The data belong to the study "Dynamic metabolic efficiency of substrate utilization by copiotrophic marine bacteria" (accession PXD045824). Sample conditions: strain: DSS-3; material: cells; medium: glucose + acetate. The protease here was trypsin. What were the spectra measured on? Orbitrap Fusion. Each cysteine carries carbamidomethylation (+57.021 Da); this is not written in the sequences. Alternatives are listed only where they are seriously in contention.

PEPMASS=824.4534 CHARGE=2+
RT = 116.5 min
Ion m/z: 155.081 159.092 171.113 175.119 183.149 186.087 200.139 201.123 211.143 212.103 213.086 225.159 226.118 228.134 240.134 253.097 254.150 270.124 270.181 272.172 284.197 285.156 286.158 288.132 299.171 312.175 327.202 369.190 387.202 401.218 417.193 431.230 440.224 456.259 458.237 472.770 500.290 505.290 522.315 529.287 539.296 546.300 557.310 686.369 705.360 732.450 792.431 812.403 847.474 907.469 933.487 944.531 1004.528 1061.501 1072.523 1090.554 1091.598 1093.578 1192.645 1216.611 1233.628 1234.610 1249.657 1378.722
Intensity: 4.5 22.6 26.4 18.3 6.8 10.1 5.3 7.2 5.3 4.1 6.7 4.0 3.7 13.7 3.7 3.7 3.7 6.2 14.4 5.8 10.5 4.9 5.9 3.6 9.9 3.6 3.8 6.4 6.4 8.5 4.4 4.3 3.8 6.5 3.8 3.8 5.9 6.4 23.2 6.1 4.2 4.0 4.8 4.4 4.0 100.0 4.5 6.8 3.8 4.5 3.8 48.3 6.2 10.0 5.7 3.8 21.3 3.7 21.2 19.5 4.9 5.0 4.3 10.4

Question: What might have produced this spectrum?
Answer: AVVWTFPDPIPLHR
Match confidence: confident, 99%

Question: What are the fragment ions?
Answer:
Imm-W	159.092
b2	171.113
y1	175.119
internal PI-CO	183.149
internal PI	211.143
internal PD	213.086
internal WT-H2O	270.124
b3	270.181
internal WT	288.132
y2	312.175
internal VWT-H2O	369.190
internal VWT	387.202
b4	456.259
y8++	472.770
y4-NH3	505.290
y4	522.315
b5-H2O	539.296
y9++	546.300
b5	557.310
b6-H2O	686.369
y6	732.450
y7	847.474
y8	944.531
y9	1091.598
y10	1192.645
y11	1378.722
Probable second peptide in the scan: IGLM(ox)PDAGGTWFLPR, 2+, precursor 823.92. Ions: y2 272.172, b3 284.197, b4 431.230, y8 933.487, y9 1004.528, y11 1216.611